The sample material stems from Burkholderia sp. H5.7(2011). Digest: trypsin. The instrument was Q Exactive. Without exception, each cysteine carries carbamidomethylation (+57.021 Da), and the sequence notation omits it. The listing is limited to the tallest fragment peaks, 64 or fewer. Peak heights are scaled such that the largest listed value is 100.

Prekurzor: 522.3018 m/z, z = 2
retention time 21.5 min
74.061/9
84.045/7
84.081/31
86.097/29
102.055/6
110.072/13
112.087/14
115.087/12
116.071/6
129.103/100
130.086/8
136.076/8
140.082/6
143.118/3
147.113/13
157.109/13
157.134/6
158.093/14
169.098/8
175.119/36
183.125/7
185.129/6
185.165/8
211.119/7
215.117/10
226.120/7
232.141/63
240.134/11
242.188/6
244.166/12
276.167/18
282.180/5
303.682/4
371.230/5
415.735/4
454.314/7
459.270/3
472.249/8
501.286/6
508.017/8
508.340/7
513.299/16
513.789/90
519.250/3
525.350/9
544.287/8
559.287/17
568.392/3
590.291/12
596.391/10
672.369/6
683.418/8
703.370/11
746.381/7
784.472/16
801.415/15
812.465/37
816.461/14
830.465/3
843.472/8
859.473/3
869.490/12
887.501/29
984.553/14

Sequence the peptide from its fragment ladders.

Charge 2+ and m/z 522.3018 put the neutral mass of the precursor at 1042.589 Da.

Series: y; read from: C-terminus; start: water plus a proton (19.018):
y1 175.119: +156.101 = R
y2 232.141: +57.022 = G
y(n) 519.250: +287.109 = a gap consistent with T + W
y(n) 590.291: +71.041 = A
y(n) 703.370: +113.079 = L/I
y(n) 816.461: +113.091 = L/I
y(n) 887.501: +71.040 = A
Going from the last y ion to the whole peptide (MH+): 156.10 = R

Take a proton (1.007) as the start and read the b series from the N-terminus:
b(n) 454.314: +453.307 = a gap, not read here
b(n) 525.350: +71.036 = A
b(n) 596.391: +71.041 = A
b(n) 683.418: +87.027 = S
b(n) 812.465: +129.047 = E
b(n) 869.490: +57.025 = G
What is left from the last b ion to MH+ less water: 156.10 = R

Result: RALIAASEGR, 1042.588 Da (calculated). The ladders do not distinguish L from I.

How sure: firm, 99%
Fragment ions: imm(E-H2O) = 84.045; imm(L/I) = 86.097; imm(E) = 102.055; imm(R-NH3) = 112.087; y1-H2O+ = 157.109; internal-AL-CO = 157.134; y1-NH3+ = 158.093; y1+ = 175.119; internal-AL = 185.129; b2-NH3+ = 211.119; y2-NH3+ = 215.117; y2+ = 232.141; b4+ = 454.314; precursor-H2O++ = 513.299; precursor-NH3++ = 513.789; y5+ = 519.250; b5+ = 525.350; a6+ = 568.392; y6+ = 590.291; b6+ = 596.391; b7+ = 683.418; y7+ = 703.370; a8+ = 784.472; b8+ = 812.465; y8+ = 816.461; b9+ = 869.490; y9+ = 887.501